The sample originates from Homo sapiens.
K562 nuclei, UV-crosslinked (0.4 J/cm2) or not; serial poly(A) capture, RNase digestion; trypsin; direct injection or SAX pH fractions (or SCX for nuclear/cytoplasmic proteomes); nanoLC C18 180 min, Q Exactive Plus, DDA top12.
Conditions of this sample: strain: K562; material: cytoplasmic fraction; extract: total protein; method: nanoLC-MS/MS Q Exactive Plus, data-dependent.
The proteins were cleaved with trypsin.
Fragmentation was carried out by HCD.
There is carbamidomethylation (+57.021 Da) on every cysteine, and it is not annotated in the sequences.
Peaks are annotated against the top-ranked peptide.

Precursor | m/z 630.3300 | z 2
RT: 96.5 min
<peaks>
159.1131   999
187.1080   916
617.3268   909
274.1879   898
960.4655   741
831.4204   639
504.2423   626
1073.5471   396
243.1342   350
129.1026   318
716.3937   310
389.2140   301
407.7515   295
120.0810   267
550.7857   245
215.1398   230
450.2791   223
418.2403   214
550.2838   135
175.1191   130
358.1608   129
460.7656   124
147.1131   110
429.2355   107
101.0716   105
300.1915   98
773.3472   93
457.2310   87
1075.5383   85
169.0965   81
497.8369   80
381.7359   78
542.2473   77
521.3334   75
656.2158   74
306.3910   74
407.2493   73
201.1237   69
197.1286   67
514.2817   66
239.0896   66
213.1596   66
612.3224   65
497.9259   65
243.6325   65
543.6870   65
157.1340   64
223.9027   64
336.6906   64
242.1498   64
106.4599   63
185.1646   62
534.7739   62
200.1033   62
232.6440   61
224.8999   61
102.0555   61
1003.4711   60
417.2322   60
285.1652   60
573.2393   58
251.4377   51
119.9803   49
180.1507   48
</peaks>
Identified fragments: 175.1191: y_1; 274.1879: y_2; 389.2140: y_3; 504.2423: y_4; 617.3268: y_5; 716.3937: y_6; 831.4204: y_7; 960.4655: y_8; 1073.5471: y_9; 187.1080: b_2; 300.1915: b_3; 429.2355: b_4; 169.0965: b_2-H2O; 159.1131: a_2; 185.1646: VI-CO internal; 213.1596: VI internal; 215.1398: IE-CO internal; 243.1342: IE internal; 358.1608: IED internal; 457.2310: VIED internal; 102.0555: immonium E
Assignment: SVIEDVIN(deam)DVR 99%
Modified residues: deamidation on N8 | Elemental formula: C53H90N14O21 | Precursor error: +3.9 ppm | Explained intensity: 66% | Bond coverage: 9 of 10 | From protein: Transcription initiation factor IIA subunit 1 (GTF2A1, P52655) | Location: 16-26 | Taxon: Homo sapiens | Residues the ladder does not order: S1-V2